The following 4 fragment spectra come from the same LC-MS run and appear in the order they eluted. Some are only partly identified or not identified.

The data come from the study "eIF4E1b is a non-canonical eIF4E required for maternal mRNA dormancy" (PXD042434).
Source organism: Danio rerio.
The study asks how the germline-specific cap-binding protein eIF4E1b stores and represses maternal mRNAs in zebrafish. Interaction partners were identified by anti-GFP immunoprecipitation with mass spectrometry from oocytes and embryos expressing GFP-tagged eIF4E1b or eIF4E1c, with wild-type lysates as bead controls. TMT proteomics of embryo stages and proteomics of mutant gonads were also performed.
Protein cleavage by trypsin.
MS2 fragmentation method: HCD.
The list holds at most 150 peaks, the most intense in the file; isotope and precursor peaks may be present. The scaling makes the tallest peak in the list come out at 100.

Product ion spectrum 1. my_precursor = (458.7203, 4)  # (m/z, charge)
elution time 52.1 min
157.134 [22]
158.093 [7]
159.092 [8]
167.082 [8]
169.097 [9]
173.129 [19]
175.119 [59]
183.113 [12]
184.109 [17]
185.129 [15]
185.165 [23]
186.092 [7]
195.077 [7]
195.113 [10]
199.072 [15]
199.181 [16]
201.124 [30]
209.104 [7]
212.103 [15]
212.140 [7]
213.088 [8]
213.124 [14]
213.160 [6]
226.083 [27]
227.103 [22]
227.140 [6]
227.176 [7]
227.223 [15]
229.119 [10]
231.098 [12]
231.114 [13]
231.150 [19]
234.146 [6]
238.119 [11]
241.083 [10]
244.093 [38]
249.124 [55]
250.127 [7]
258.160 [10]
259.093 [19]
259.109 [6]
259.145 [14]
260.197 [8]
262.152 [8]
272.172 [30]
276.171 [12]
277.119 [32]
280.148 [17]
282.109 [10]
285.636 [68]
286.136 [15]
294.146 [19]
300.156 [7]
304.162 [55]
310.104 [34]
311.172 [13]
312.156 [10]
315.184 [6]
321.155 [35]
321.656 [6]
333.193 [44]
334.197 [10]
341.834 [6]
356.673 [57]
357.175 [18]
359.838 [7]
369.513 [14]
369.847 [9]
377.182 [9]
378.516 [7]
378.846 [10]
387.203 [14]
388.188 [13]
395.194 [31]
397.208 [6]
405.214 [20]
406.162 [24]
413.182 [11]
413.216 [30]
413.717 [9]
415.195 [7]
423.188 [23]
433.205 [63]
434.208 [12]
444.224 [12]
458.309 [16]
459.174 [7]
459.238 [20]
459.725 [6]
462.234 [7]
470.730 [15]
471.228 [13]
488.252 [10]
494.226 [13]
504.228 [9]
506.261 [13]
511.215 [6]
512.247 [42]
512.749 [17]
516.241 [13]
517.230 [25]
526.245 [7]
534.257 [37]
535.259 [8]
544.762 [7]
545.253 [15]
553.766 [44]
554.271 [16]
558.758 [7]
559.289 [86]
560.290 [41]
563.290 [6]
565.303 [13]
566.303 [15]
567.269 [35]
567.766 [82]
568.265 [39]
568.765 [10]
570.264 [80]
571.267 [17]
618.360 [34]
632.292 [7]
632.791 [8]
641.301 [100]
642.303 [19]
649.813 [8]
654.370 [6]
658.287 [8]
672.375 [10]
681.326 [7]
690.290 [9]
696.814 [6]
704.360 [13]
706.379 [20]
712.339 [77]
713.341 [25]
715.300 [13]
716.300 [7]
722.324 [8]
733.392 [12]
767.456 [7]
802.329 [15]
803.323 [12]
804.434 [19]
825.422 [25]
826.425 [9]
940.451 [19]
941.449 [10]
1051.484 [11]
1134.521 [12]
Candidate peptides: {"KFEEFQT[Dehydrated]DLAAHEER": "90%"}
Formula: C81H118N22O27 | Calculated monoisotopic mass: 1830.8537 Da | Precursor error: -0.9 ppm | Taxon: Danio rerio
Explained peaks: y5+ 641.301, y10-NH3++ 567.766, y4+ 570.264, y6+ 712.339, y4++ 285.636, y3+ 433.205, y1+ 175.119, y6++ 356.673, internal FE-CO 249.124, y2+ 304.162, y9++ 512.247, y10-NH3++ isotope 568.265, b4+ 534.257, y5++ 321.155, y10-H2O++ 567.269, internal FE 277.119, y7++ 413.216, internal DL-CO 201.124, y7+ 825.422, b4-NH3+ 517.230, y6+ isotope 713.341, internal FEE 406.162, internal LA-CO 157.134, b3+ 405.214, internal T[Dehydrated]DL-H2O 294.146, y8+ 940.451, y5+ isotope 642.303, internal EE 259.093, y6++ isotope 357.175, internal QT[Dehydrated]-CO 184.109, y4+ isotope 571.267, y9++ isotope 512.749, y8++ 470.730, y4++ isotope 286.136, internal LA 185.129, internal T[Dehydrated]D 199.072, internal QT[Dehydrated] 212.103, b2-NH3+ 259.145, b3-H2O+ 387.203, a4+ 506.261, b3-NH3+ 388.188, b4-H2O+ 516.241, y8++ isotope 471.228, y3+ isotope 434.208, y10-NH3+ 1134.521, internal EE-CO 231.098, b2+ 276.171, y6+++ 238.119, internal EE-H2O 241.083, b2-H2O+ 258.160, y10-NH3++ 2nd isotope 568.765, y8+ isotope 941.449, internal T[Dehydrated]DL 312.156, internal DL 229.119, y7++ isotope 413.717, y7+ isotope 826.425, b8++ 504.228, b4+ isotope 535.259, y11++ 649.813, internal FE-CO isotope 250.127, y1-NH3+ 158.093, internal DLA 300.156, b5+ 681.326, y3-H2O+ 415.195, internal AH 209.104, y5++ isotope 321.656, internal FE-H2O 259.109, y9+++ 341.834

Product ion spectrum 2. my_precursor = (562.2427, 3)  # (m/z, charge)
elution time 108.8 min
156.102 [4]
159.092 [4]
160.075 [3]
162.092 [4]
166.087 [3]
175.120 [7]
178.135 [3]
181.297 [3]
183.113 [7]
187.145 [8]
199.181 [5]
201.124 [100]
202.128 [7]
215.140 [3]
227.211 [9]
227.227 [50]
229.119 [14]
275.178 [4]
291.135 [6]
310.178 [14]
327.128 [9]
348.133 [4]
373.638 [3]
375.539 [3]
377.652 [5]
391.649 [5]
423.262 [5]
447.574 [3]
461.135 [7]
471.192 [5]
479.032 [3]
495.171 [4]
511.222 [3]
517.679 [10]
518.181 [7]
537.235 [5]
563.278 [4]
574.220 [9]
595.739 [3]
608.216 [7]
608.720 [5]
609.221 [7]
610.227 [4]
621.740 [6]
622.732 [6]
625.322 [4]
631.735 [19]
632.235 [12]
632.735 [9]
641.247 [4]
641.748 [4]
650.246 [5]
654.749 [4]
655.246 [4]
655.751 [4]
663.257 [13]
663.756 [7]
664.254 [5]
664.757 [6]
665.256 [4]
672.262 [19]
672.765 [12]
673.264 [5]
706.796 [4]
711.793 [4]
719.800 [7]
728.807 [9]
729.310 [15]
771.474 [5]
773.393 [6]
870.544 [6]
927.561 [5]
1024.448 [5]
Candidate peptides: {"DIITGDEMFSDIYK + a calcium ion in place of two protons (+37.947 Da) (site open)": "40%"}
Explained peaks: a2+ 201.124, y11++ 672.262, y12++ isotope 729.310, y2+ 310.178, b2+ 229.119, y11-H2O++ 663.257, y11++ isotope 672.765, y12++ 728.807, y12-H2O++ 719.800, a2+ isotope 202.128, y11-H2O++ isotope 663.756, y11-H2O++ 3rd isotope 664.757, y10++ 621.740, y11-H2O++ 2nd isotope 664.254, y11++ 2nd isotope 673.264, y3+ 423.262, y5+ 625.322

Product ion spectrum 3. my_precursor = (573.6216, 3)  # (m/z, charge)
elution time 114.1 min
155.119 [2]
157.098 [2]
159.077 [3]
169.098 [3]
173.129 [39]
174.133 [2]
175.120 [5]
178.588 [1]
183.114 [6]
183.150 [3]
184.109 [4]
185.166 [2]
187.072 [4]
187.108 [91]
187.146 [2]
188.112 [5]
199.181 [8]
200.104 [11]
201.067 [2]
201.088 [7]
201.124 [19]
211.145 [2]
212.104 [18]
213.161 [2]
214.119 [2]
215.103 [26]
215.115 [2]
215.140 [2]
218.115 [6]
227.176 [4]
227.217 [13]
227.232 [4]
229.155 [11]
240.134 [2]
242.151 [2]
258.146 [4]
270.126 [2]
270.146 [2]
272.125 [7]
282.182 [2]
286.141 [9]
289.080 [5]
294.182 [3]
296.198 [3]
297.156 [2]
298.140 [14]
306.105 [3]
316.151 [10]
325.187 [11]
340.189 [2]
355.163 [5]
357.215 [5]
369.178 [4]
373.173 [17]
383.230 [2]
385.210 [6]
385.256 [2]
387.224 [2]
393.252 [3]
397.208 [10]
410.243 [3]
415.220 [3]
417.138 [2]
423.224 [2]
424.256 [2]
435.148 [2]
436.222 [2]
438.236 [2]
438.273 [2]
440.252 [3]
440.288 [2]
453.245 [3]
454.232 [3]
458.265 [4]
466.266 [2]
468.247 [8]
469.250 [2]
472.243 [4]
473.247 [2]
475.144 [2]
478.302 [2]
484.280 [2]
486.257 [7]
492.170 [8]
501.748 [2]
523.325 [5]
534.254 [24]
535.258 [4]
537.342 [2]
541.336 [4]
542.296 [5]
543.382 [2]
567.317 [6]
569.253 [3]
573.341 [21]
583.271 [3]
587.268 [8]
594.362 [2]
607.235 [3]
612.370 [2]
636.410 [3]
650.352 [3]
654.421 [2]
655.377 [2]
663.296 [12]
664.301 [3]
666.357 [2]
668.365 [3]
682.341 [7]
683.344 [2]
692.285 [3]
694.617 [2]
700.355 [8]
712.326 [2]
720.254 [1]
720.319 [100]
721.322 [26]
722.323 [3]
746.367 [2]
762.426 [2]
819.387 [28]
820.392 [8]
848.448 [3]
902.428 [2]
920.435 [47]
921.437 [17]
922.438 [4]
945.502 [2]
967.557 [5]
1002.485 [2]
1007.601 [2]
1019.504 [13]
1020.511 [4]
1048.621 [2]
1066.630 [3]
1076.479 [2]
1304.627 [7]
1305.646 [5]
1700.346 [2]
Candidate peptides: {"DVTVGDIVTVGEC[+45.9877]RPL": "90%"}
Taxon: Danio rerio
Explained peaks: y6+ 720.319, a2+ 187.108, y8+ 920.435, internal VT-CO 173.129, y7+ 819.387, b2+ 215.103, y6+ isotope 721.322, y4+ 534.254, internal VT 201.124, y8+ isotope 921.437, internal TVGD 373.173, b3-H2O+ 298.140, y9+ 1019.504, y5+ 663.296, y2+ 229.155, b3+ 316.151, b4-H2O+ 397.208, internal GDI 286.141, y7+ isotope 820.392, internal GEC[+45.9877]R 492.170, b7+ 700.355, b6+ 587.268, y12+ 1304.627, b7-H2O+ 682.341, internal VGD 272.125, internal VGDI 385.210, internal VT-H2O 183.114, a2+ isotope 188.112, internal VTVG 357.215, internal TVG 258.146, y9+ isotope 1020.511, internal GE 187.072, y4+ isotope 535.258, b5+ 472.243, y8+ 2nd isotope 922.438, b5-H2O+ 454.232, y5+ isotope 664.301, b6-H2O+ 569.253, y6+ 2nd isotope 722.323, internal C[+45.9877]R 306.105, internal GE-CO 159.077, b4+ 415.220, b7-H2O+ isotope 683.344, y3+ 385.256, internal VT-CO isotope 174.133, internal EC[+45.9877]R-H2O 417.138, internal EC[+45.9877]R 435.148, b5+ isotope 473.247, y8-H2O+ 902.428, internal VG 157.098, internal IV-CO 185.166, a4+ 387.224, internal IV 213.161, y9-NH3+ 1002.485, y2-H2O+ 211.145, internal TVG-H2O 240.134, y9-NH3++ 501.748

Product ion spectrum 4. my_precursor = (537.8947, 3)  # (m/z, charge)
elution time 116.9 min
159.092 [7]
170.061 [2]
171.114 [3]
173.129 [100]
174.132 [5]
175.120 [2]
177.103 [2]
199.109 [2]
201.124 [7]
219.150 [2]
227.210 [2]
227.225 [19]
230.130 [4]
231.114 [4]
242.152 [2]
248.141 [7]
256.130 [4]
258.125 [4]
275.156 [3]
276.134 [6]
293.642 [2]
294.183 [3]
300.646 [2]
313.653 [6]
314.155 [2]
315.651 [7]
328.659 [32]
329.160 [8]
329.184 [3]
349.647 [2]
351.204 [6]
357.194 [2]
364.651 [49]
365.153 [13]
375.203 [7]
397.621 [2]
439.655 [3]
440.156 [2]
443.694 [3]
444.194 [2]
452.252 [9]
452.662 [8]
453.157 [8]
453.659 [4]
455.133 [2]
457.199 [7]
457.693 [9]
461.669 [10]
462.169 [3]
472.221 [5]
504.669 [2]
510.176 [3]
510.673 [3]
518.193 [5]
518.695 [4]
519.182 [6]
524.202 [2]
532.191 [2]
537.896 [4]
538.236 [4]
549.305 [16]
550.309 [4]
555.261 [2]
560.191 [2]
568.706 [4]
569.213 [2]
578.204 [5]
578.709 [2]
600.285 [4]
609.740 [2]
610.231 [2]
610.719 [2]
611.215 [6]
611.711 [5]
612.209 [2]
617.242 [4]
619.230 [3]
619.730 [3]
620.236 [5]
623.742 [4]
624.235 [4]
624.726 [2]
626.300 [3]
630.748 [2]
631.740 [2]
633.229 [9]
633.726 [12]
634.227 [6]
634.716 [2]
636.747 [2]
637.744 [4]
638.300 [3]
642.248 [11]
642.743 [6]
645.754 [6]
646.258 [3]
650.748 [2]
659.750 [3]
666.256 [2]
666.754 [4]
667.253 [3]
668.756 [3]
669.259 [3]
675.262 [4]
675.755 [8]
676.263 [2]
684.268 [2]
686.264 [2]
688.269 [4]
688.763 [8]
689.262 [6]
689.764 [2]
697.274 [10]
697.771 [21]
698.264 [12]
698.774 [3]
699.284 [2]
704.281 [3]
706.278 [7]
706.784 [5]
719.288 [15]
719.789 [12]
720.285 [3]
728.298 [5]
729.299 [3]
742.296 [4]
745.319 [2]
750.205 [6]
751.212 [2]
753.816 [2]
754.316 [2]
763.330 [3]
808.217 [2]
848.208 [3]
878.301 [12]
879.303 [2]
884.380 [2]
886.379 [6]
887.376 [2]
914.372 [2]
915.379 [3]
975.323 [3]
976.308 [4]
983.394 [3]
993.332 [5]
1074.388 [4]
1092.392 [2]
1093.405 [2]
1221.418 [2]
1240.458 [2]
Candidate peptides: {"SIQFVDWC[Methylthio]PTGFK and a calcium ion in place of two protons (+37.947 Da), position not fixed by the fragments": "40%"}
Explained peaks: a2+ 173.129, y11-NH3++ 697.771, y5+ 549.305, y10++ 642.248, y11-H2O++ 697.274, y4+ 452.252, imm W 159.092, b2+ 201.124, internal QFV 375.203, y11++ 706.278, y3+ 351.204, y8++ 519.182, a7+ 886.379, y11++ isotope 706.784, b6+ 728.298, a2+ isotope 174.132, internal PTG 256.130, prec+++ 537.896, y5+ isotope 550.309, y9++ 568.706, b3+ 329.184, y2+ 294.183, y8-H2O++ 510.176, y8-H2O++ isotope 510.673, y5++ 275.156, b6+ isotope 729.299, y12-NH3++ 754.316, b7+ 914.372, y7+ 884.380, y9++ isotope 569.213, y12-H2O++ 753.816, a7+ isotope 887.376